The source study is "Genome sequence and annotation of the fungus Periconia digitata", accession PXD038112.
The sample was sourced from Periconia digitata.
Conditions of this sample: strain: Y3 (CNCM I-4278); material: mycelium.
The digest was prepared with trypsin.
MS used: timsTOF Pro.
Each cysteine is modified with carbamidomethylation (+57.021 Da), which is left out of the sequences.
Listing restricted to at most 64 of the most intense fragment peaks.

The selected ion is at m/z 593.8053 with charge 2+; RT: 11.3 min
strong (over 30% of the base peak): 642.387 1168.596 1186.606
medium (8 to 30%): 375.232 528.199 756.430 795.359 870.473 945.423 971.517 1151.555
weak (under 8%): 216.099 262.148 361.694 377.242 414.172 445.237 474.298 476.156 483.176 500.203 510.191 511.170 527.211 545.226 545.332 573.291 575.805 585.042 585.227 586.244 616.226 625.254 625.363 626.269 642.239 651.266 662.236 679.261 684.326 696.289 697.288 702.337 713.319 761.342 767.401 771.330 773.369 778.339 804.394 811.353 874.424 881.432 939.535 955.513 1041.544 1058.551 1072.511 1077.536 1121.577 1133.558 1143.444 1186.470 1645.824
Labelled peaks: 262.148 y2 +SR | 375.232 y3 +L | 474.298 y4 +V | 545.332 y5 +A | 642.387 y6 +P | 756.430 y7 +N | 870.473 y8 +N | 971.517 y9 +T | 1058.551 y10 +S | 216.099 b2 +QS | 545.226 b5 +TNN | 713.319 b7 +PA | 625.363 y6-NH3 | 527.211 b5-H2O | 528.199 b5-NH3 | 625.254 b6-NH3 | 696.289 b7-NH3 | 795.359 b8-NH3 | 1186.606 parent
Candidate: QSTNNPAVLSR (0.99)
Mods: none
Molecular formula: C48H83N17O18
Calculated mass: 1185.6102 Da
Precursor error: -11.9 ppm
Matched intensity: 48%
Protein match: protein kinase C (PDIGIT_LOCUS698, A0A9W4U1V7)
Protein positions: 29-39
Neutral mass: 1185.596 Da
Order not fixed by the main ion series: S10-R11